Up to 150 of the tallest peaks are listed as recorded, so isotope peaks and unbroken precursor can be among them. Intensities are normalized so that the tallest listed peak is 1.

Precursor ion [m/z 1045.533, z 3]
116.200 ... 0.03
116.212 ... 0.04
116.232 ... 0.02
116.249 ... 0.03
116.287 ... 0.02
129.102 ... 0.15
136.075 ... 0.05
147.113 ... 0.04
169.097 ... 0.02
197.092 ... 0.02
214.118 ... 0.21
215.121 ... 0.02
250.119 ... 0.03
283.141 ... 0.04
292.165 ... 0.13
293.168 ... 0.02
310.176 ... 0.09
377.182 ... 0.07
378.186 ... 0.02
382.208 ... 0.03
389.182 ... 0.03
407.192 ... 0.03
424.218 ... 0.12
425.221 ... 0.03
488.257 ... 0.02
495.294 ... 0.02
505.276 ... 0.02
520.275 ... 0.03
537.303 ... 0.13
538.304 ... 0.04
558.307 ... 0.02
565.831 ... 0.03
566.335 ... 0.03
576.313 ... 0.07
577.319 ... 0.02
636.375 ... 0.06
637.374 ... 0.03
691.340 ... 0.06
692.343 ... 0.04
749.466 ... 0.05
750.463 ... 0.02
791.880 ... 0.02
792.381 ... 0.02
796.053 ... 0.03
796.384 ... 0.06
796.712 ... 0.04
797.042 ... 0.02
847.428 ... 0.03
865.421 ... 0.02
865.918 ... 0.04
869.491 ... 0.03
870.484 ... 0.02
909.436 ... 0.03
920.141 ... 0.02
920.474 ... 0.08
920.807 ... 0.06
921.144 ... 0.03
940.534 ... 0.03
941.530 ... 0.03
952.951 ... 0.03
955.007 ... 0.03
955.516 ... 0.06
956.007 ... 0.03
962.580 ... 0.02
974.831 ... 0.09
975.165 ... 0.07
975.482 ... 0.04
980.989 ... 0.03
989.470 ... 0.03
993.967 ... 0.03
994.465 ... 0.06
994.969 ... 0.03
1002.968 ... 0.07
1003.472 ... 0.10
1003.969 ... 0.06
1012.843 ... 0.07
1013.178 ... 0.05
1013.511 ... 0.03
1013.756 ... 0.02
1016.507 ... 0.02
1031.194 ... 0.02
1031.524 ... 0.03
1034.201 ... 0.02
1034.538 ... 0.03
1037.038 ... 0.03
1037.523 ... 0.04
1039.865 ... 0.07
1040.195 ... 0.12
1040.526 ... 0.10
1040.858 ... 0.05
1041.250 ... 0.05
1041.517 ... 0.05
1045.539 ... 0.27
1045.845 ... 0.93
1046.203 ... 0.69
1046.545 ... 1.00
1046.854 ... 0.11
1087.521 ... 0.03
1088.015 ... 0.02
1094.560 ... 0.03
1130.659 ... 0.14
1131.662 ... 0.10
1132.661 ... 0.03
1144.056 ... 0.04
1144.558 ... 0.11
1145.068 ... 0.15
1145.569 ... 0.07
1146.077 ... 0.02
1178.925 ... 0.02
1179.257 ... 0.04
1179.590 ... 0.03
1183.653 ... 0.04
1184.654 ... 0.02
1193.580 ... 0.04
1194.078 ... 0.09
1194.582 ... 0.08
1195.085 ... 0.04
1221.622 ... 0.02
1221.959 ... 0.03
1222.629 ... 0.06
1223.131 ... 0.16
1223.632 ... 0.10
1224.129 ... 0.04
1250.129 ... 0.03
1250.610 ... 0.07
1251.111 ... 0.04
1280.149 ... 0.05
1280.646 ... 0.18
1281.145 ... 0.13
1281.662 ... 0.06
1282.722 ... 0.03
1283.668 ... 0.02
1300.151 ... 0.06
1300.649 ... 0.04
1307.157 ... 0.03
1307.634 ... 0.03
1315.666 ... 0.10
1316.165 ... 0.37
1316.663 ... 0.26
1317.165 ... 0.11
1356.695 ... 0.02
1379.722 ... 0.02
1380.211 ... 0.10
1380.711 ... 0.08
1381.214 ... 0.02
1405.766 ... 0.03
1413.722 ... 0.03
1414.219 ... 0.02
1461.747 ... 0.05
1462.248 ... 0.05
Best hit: VNYKADGVTYDREAFSSTPANVLVLNYK
Conf.: firm
Other contenders: none found
Theoretical neutral mass: 3133.5720 Da; Backbone bonds with an ion: 17 of 27; From protein: Glycosyl hydrolase (Amuc_1120, B2UR61)
Assigned peaks: y_1-H2O 129.102, imm(Y) 136.075, y_1 147.113, b_2-NH3 197.092, b_2 214.118, b_2 M+1 215.121, int. PAN 283.141, y_2-H2O 292.165, y_2-H2O M+1 293.168, y_2 310.176, b_3 377.182, b_3 M+1 378.186, int. PANV 382.208, y_3-NH3 407.192, y_3 424.218, y_3 M+1 425.221, b_4-NH3 488.257, int. PANVL 495.294, b_4 505.276, y_4-NH3 520.275, y_4 537.303, y_4 M+1 538.304, b_5-H2O 558.307, y_10++ 565.831, y_10++ M+1 566.335, b_5 576.313, b_5 M+1 577.319, y_5 636.375, y_5 M+1 637.374, b_6 691.340, b_6 M+1 692.343, y_6 749.466, y_6 M+1 750.463, b_14++ 791.880, b_14++ M+1 792.381, b_8 847.428, b_15++ 865.421, b_15++ M+1 865.918, y_25+++ 920.141, y_17++ 955.007, y_17++ M+1 955.516, y_8 962.580, b_18-H2O++ 993.967, b_18-NH3++ 994.465, b_18-NH3++ M+1 994.969, b_18++ 1002.968, b_18++ M+1 1003.472, b_18++ M+2 1003.969, precursor-NH3+++ 1039.865, precursor-NH3+++ M+1 1040.195, precursor-NH3+++ M+2 1040.526, precursor-NH3+++ M+3 1040.858, precursor+++ 1045.539, y_10 1130.659, y_10 M+1 1131.662, y_10 M+2 1132.661, b_22++ 1193.580, b_22++ M+1 1194.078, b_22++ M+2 1194.582, b_22++ M+3 1195.085, y_22++ 1222.629, y_22++ M+1 1223.131, y_22++ M+2 1223.632, y_22++ M+3 1224.129, b_23++ 1250.129, y_23++ 1280.149, y_24-NH3++ 1307.157, y_24++ 1315.666, y_25++ 1379.722, y_13 1405.766

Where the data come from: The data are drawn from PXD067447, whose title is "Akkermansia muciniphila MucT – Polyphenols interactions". Sample: Akkermansia muciniphila ATCC BAA-835. Recorded for this sample: strain: MucT (ATCC BAA-835); material: cells; medium: basal medium; treatment: vehicle control; time: 21 h. Digestion protease: trypsin. Fragment spectra were generated by HCD and measured on Orbitrap Exploris 480.